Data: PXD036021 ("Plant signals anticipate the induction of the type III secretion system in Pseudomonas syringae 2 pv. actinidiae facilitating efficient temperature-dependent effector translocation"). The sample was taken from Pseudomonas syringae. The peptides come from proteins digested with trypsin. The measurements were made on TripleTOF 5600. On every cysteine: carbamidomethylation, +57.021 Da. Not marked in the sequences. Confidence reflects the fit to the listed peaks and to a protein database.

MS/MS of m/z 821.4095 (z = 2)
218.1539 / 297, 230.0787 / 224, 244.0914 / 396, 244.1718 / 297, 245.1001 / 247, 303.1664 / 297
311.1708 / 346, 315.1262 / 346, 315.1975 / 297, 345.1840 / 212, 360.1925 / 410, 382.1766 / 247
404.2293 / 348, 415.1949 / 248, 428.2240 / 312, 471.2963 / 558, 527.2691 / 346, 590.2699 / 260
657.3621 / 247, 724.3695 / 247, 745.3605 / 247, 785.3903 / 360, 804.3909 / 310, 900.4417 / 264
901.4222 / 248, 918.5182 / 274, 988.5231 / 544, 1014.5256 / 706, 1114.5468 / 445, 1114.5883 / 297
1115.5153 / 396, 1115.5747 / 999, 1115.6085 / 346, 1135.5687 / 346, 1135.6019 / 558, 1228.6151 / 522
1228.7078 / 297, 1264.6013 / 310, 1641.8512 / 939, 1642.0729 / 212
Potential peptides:
  YTLEFALM(ox)ADGVAPK: 99%
PTMs: oxidation on M8
Chemical formula: C75H116N16O23S
Mass error: -4.6 ppm
Explained intensity: 25%
Cleavages seen: 7 of 14
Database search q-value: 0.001
Neutral mass: 1640.804 Da
Order taken from the database: Y1-L3, A6-L7, A9-D10, G11-V12, A13-K15
Annotated peaks:
  244.0914 int(ADG)
  315.1975 y3
  360.1925 b3-18
  471.2963 y5
  657.3621 y7
  804.3909 y8
  900.4417 y9-17
  988.5231 y10
  1135.5687 y11
  1264.6013 y12